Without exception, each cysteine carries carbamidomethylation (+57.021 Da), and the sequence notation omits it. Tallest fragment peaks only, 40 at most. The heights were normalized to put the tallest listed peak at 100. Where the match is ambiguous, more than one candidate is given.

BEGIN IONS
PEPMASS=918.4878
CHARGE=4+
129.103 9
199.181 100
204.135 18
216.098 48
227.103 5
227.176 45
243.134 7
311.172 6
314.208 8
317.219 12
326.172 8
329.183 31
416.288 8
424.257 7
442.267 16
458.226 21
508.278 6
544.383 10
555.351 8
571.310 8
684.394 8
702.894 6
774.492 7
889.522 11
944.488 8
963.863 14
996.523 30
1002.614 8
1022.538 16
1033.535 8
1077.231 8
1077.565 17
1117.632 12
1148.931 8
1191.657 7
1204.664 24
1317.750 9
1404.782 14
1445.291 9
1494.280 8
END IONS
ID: IISQLEPEVLS(+79.97)PIKPADDQLSLSDLDMVKVIGK
ID confidence: 99%
Close rivals: none
PTMs: phosphorylation on S11; Monoisotopic mass: 3669.9192 Da; Protein's organism: Arabidopsis thaliana; Precursor neutral mass: 3669.922 Da; Order taken from the database: P7-S11, P12-K14, P15-L20, M27-V28, G32-K33
Peak labels:
* 129.103 = y1-18
* 199.181 = a2
* 204.135 = y2
* 216.098 = SQ internal
* 227.103 = EP internal
* 227.176 = b2
* 243.134 = LE internal
* 311.172 = ISQ-18 internal
* 314.208 = b3
* 317.219 = y3
* 326.172 = PEV internal
* 329.183 = ISQ internal
* 416.288 = y4
* 424.257 = b4-18
* 442.267 = b4
* 458.226 = SQLE internal
* 544.383 = y5
* 555.351 = b5
* 684.394 = b6
* 702.894 = y13^2
* 774.492 = y7
* 889.522 = y8
* 996.523 = y27^3
* 1002.614 = y9
* 1022.538 = y19^2
* 1077.231 = y29^3
* 1077.565 = y29^3 iso1
* 1117.632 = y10
* 1148.931 = y31^3
* 1191.657 = y22^2
* 1204.664 = y11
* 1317.750 = y12
* 1404.782 = y13
* 1445.291 = y27-98^2
* 1494.280 = y27^2

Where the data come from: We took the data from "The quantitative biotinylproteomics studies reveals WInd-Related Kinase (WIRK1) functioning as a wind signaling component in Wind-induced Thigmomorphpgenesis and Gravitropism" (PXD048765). The sample was taken from Arabidopsis thaliana. Recorded for this sample: material: aerial parts; treatment: wind 4 m/s for 5 min; genotype: MKK1-TurboID transgenic. Mass spectrometer used: Orbitrap Fusion Lumos.